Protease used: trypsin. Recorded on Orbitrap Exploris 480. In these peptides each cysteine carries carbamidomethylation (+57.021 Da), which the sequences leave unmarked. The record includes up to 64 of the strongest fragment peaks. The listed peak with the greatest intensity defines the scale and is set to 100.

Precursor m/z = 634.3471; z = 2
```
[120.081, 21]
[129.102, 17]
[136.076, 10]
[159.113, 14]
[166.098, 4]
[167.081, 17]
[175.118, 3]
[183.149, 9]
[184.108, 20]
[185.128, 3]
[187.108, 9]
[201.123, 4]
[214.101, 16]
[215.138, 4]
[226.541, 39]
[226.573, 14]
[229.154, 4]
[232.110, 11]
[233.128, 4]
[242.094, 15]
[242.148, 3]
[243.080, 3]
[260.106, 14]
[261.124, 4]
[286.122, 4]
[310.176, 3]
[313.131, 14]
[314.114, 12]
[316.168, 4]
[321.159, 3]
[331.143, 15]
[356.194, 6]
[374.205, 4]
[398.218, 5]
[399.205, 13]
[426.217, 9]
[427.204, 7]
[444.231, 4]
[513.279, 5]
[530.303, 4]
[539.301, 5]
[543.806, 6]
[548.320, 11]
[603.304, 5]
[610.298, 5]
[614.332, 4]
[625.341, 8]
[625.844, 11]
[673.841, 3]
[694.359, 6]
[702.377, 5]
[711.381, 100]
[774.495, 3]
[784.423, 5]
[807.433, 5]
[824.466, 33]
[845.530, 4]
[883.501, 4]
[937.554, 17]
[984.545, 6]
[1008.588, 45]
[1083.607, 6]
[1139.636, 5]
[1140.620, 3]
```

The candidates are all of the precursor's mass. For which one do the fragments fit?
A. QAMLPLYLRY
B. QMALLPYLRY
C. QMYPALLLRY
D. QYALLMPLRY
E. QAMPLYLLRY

Option B, QMALLPYLRY. Matched b and y ions by option: 7 for A, 11 for B, 5 for C, 3 for D and 4 for E.

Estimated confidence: firm, 99%
Peak identities:
| m/z | ion |
|---|---|
| 136.076 | Y immonium |
| 185.128 | internal-AL |
| 232.110 | a2+ |
| 233.128 | internal-PY-CO |
| 242.094 | b2-H2O+ |
| 243.080 | b2-NH3+ |
| 260.106 | b2+ |
| 261.124 | internal-PY |
| 313.131 | b3-H2O+ |
| 314.114 | b3-NH3+ |
| 316.168 | internal-MAL |
| 321.159 | y2-NH3+ |
| 331.143 | b3+ |
| 356.194 | y5++ |
| 374.205 | internal-LPY |
| 426.217 | b4-H2O+ |
| 427.204 | b4-NH3+ |
| 444.231 | b4+ |
| 539.301 | b5-H2O+ |
| 543.806 | b9++ |
| 614.332 | y4+ |
| 625.341 | parent-H2O++ |
| 625.844 | parent-NH3++ |
| 694.359 | y5-NH3+ |
| 711.381 | y5+ |
| 807.433 | y6-NH3+ |
| 824.466 | y6+ |
| 937.554 | y7+ |
| 1008.588 | y8+ |
| 1139.636 | y9+ |